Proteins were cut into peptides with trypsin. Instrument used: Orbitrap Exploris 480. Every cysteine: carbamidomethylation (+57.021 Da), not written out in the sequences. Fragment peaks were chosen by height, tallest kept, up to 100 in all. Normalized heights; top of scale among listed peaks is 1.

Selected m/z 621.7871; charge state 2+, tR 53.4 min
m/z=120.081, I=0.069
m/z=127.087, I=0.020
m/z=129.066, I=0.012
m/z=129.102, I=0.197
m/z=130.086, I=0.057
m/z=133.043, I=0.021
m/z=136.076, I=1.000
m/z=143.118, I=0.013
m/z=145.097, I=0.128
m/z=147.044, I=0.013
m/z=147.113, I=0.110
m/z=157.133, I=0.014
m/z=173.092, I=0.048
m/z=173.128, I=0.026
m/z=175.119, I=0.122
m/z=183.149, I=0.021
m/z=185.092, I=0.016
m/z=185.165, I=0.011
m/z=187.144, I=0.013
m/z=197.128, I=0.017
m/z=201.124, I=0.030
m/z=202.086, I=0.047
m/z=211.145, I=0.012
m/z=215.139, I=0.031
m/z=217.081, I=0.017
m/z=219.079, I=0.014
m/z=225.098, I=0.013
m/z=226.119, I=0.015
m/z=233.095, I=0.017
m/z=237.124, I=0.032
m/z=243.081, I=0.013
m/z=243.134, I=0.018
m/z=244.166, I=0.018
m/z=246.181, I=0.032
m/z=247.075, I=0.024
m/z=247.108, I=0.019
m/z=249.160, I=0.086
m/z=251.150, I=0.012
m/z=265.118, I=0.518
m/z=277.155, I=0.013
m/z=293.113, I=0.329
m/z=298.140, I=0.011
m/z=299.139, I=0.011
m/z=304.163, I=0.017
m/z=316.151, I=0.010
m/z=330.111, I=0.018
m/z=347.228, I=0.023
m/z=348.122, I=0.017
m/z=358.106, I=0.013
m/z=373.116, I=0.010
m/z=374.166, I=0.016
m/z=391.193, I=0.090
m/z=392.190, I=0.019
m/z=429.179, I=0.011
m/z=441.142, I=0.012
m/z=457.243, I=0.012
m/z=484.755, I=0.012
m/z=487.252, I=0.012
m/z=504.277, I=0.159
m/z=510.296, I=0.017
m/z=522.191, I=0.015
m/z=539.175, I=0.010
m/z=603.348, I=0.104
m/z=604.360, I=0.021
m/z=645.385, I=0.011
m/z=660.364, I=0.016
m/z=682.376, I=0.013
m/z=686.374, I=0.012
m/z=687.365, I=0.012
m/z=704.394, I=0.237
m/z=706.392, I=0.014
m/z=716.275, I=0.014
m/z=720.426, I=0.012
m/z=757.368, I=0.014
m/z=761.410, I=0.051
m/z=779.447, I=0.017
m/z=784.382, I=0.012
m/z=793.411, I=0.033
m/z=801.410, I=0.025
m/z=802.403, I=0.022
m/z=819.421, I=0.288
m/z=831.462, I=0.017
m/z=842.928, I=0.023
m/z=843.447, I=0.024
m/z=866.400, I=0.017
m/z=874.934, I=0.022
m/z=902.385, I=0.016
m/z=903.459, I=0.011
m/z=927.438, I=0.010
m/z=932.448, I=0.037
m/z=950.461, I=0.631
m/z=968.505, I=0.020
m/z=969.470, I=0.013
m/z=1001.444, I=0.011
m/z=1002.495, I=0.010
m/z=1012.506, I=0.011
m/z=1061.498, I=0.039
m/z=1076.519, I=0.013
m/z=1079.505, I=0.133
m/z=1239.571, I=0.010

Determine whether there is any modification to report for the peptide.
No, nothing to report.

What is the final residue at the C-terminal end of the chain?
Arginine, written R.

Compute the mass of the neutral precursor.
1241.560 Da, calculated as (m/z − 1.00728) × 2.

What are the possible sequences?
- YEMDTVLSER (0.99)

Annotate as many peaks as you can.
136.076: immonium Y, 173.128: int. TV-CO, 175.119: y(1), 201.124: int. TV, 217.081: int. DT, 219.079: int. MD-CO, 247.075: int. MD, 265.118: a(2), 293.113: b(2), 298.140: int. DTV-H2O, 304.163: y(2), 316.151: int. DTV, 330.111: int. MDT-H2O, 348.122: int. MDT, 374.166: y(3)-NH3, 391.193: y(3), 487.252: y(4)-NH3, 504.277: y(4), 539.175: b(4), 603.348: y(5), 687.365: y(6)-NH3, 704.394: y(6), 801.410: y(7)-H2O, 819.421: y(7), 932.448: y(8)-H2O, 950.461: y(8), 1061.498: y(9)-H2O, 1079.505: y(9)

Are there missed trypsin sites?
The peptide contains none.

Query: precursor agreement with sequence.
The calculated value is m/z 621.7872, and the resulting error is -0.1 ppm.

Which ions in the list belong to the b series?
b2 and b4.

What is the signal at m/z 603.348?
m/z 603.348: y(5), the last 5 residues (VLSER), charge 1+.